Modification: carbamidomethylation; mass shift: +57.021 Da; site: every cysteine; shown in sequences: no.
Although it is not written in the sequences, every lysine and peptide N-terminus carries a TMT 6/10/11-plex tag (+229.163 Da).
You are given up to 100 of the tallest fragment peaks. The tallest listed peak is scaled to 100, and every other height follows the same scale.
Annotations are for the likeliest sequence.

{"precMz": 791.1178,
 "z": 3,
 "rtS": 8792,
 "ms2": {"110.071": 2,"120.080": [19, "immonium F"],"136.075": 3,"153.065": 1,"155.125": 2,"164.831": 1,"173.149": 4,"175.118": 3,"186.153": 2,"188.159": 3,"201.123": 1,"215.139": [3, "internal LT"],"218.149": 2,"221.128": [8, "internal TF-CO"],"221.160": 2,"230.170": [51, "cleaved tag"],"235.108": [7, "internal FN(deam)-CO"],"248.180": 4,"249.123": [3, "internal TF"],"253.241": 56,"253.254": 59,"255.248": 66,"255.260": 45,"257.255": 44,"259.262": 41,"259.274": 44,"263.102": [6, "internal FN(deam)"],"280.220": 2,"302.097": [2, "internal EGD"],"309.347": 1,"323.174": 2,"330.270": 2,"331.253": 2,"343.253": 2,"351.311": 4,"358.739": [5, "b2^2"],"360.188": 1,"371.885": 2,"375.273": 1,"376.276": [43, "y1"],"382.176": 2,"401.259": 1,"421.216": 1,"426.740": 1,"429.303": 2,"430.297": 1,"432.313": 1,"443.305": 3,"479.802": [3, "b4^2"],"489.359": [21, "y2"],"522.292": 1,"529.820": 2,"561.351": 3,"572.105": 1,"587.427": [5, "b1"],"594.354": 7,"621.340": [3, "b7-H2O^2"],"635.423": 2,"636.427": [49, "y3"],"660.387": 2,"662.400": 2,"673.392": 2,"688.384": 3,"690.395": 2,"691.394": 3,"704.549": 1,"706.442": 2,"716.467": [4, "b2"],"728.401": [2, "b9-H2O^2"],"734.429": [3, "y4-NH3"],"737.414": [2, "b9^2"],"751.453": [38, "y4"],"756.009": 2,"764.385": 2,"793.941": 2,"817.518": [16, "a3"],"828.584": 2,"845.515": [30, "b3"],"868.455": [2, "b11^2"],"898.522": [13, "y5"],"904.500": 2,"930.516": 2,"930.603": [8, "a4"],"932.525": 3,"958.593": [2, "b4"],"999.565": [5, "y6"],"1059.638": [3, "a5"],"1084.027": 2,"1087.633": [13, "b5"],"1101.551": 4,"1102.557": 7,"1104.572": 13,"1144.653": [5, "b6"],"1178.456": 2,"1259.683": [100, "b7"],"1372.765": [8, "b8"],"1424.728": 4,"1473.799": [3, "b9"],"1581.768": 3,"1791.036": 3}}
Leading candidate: KEEIEGDLTFN(deam)FIK (secure)
Modifications: deamidation on N11
Bond coverage: 13 of 13
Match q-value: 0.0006
Precursor neutral mass: 2370.332 Da
Order not shown by the fragments: none

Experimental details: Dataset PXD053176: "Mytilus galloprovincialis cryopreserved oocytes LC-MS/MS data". Sampled organism(s): Mytilus galloprovincialis. Sample details: material: oocytes; multiplexed conditions: seawater control, DMSO 1.5 M, ethylene glycol 1.5 M, each cryoprotectant with flash freezing or monitored slow freezing; fraction: 5. The digest was prepared with trypsin. Which instrument? LTQ Orbitrap Elite.